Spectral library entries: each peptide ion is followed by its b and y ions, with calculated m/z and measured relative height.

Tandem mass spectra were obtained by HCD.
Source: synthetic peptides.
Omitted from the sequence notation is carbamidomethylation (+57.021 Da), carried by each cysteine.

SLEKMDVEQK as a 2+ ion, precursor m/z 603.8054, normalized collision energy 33
147.113 43% y1+
201.123 24% b2+
275.171 18% y2+
330.166 2% b3+
375.179 2% y6++
404.214 22% y3+
439.226 26% y7++
458.261 5% b4+
503.282 3% y4+
503.747 77% y8++
560.289 86% y9++
589.301 6% b5+
618.309 32% y5+
704.328 4% b6+
749.350 100% y6+
803.397 2% b7+
877.445 9% y7+
932.439 1% b8+
1006.487 63% y8+
1060.498 2% b9+
1119.571 7% y9+

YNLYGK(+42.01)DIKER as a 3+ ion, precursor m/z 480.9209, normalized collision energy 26
175.119 5% y1+
273.174 6% y4++
278.114 42% b2+
304.162 5% y2+
330.687 2% y5++
391.198 10% b3+
415.740 7% y6++
432.257 8% y3+
444.251 92% y7++
525.783 100% y8++
545.341 7% y4+
582.325 91% y9++
639.346 43% y10++
660.367 16% y5+
830.473 4% y6+
887.495 24% y7+
1050.558 8% y8+

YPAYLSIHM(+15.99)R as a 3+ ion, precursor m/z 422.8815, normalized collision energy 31
175.119 14% y1+
230.110 21% y3++
261.123 14% b2+
286.652 3% y4++
322.154 22% y2+
330.168 22% y5++
332.160 58% b3+
386.710 35% y6++
459.213 59% y3+
468.242 34% y7++
503.761 39% y8++
552.287 29% y9++
572.297 20% y4+
659.329 100% y5+
772.413 53% y6+
935.477 27% y7+
1006.514 12% y8+

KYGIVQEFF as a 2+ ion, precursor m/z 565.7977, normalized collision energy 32
166.086 100% y1+
281.173 2% b5++
292.166 4% b2+
313.155 42% y2+
345.203 7% b6++
349.187 2% b3+
409.724 4% b7++
442.197 2% y3+
462.271 26% b4+
561.340 42% b5+
570.256 2% y4+
689.398 33% b6+
818.441 98% b7+
965.509 26% b8+

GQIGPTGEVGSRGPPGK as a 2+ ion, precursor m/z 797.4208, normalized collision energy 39
147.113 10% y1+
186.087 100% b2+
204.134 5% y2+
299.171 7% b3+
301.187 20% y3+
398.240 18% y4+
455.261 17% y5+
571.302 6% y12++
611.362 5% y6+
619.828 11% y13++
648.339 13% y14++
698.394 7% y7+
755.416 43% y8+
854.484 39% y9+
983.527 15% y10+
1040.548 35% y11+
1139.580 5% b12+
1141.596 25% y12+
1238.649 32% y13+
1295.670 38% y14+
1408.754 8% y15+

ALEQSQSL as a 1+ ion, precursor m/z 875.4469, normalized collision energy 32
132.102 13% y1+
185.128 100% b2+
219.134 16% y2+
314.171 68% b3+
347.193 18% y3+
434.225 13% y4+
442.230 48% b4+
529.262 54% b5+
562.283 13% y5+
657.320 13% b6+
691.326 5% y6+
744.352 16% b7+

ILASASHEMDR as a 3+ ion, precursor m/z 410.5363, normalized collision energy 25
175.119 5% y1+
227.175 11% b2+
344.148 7% y5++
387.664 11% y6++
421.186 4% y3+
423.182 11% y7++
466.698 29% y8++
502.217 100% y9++
550.229 9% y4+
558.759 35% y10++
687.288 8% y5+
774.320 9% y6+
845.357 5% y7+
932.389 5% y8+

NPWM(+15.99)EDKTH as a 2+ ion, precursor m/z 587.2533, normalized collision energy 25
156.077 42% y1+
212.103 9% b2+
257.124 10% y2+
385.219 7% y3+
398.182 14% b3+
481.705 56% y7++
500.246 5% y4+
530.232 100% y8++
545.218 6% b4+
629.289 18% y5+
776.324 25% y6+
789.287 3% b6+
917.382 5% b7+
962.404 20% y7+
1018.430 19% b8+
1059.456 4% y8+

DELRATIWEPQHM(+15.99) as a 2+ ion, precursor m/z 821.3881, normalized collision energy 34
166.053 18% y1+
245.077 9% b2+
303.112 91% y2+
358.161 3% b3+
431.171 3% y3+
493.259 2% b8++
514.262 9% b4+
528.224 50% y4+
557.780 3% b9++
585.299 4% b5+
606.306 2% b10++
657.266 3% y5+
670.336 2% b11++
686.347 9% b6+
699.353 9% y11++
738.865 13% b12++
799.431 26% b7+
843.345 5% y6+
985.510 29% b8+
1114.553 100% b9+
1128.514 2% y9+
1211.605 4% b10+
1339.664 34% b11+

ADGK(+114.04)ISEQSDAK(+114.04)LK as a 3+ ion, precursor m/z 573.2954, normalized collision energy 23
147.113 8% y1+
187.071 31% b2+
244.093 3% b3+
260.197 9% y2+
287.190 2% y4++
300.161 3% b5++
343.677 2% b6++
344.703 2% y5++
388.219 11% y6++
408.198 8% b7++
452.248 17% y7++
472.228 18% b8++
486.231 21% b4+
502.335 15% y3+
515.744 9% b9++
516.770 8% y8++
560.286 40% y9++
599.315 31% b5+
608.776 3% b11++
616.828 33% y10++
686.347 11% b6+
688.399 39% y5+
729.845 7% b12++
737.897 10% y11++
766.407 100% y12++
775.431 72% y6+
786.387 6% b13++
815.389 22% b7+
823.921 29% y13++
903.489 13% y7+
943.448 8% b8+
1030.480 2% b9+
1032.532 2% y8+
1119.564 4% y9+
1232.648 2% y10+

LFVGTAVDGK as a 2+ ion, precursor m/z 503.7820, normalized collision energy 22
204.134 4% y2+
261.160 100% b2+
319.161 4% y3+
360.228 13% b3+
373.706 7% y8++
417.250 2% b4+
418.230 3% y4+
447.240 5% y9++
489.267 5% y5+
590.314 6% y6+
647.336 46% y7+
746.404 79% y8+
893.473 8% y9+

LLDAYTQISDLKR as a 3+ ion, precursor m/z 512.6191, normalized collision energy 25
175.119 2% y1+
227.175 14% b2+
342.202 4% b3+
416.298 1% y3+
480.777 7% y8++
531.325 1% y4+
562.309 12% y9++
597.828 13% y10++
618.357 8% y5+
655.341 100% y11++
711.883 21% y12++
731.441 5% y6+
859.500 3% y7+
960.547 3% y8+

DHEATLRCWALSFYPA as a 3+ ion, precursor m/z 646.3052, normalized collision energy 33
187.108 100% y2+
253.093 16% b2+
350.171 5% y3+
382.136 7% b3+
453.173 3% b4+
492.222 2% b8++
585.261 10% b9++
620.780 36% b10++
677.322 18% b11++
720.838 22% b12++
794.372 4% b13++
823.406 2% b7+
875.904 1% b14++
1169.516 1% b9+
1240.553 4% b10+
1440.669 2% b12+
1587.737 2% b13+

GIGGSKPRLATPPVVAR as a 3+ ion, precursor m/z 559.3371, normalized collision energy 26
171.113 5% b2+
319.703 10% y6++
540.338 5% y10++
588.864 10% y11++
638.398 5% y6+
696.428 5% y13++
724.938 10% y14++
753.437 100% b8+